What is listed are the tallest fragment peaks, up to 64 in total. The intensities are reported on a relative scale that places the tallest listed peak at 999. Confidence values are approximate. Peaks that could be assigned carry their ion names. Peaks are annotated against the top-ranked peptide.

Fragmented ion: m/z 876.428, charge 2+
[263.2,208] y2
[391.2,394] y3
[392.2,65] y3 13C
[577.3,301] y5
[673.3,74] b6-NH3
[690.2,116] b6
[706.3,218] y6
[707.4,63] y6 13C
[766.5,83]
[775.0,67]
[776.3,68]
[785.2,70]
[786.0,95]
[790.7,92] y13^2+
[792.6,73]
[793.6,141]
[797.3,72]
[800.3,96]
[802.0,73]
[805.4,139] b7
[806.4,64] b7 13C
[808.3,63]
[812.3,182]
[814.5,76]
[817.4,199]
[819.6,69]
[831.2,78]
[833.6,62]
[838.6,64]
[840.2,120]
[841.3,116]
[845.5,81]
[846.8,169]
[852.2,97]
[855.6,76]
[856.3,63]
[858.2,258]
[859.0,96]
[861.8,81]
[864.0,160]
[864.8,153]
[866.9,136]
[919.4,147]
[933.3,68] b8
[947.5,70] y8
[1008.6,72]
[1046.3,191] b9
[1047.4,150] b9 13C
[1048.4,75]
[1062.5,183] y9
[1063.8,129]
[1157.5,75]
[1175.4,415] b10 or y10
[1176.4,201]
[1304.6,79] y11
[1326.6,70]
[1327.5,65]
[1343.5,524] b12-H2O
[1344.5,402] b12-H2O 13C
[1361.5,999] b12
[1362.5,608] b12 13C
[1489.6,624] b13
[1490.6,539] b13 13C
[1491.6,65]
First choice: GDFQELDQLESVKPF (99%)
Mods: none
Chemical formula: C79H118N18O27
Theoretical neutral mass: 1750.8414 Da
Intensity explained: 61%
Backbone bonds with an ion: 9 of 14
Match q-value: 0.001
Protein: 2-hydroxyacyl-CoA lyase (KP509_25G075700, A0A8T2RUJ0)
Organism: Ceratopteris richardii
Neutral mass: 1750.841 Da
Stretches of unproven order: G1-D2, F3-Q4, E5-L6, S11-V12, P14-F15

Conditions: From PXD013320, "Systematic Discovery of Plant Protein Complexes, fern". Taxon: Ceratopteris richardii. Sample details: run type: fraction series; material: frond extract; extract: native extract, size exclusion chromatography. The peptides come from proteins digested with trypsin. Run on Orbitrap Fusion. Fragment m/z values are accurate only to about 0.5.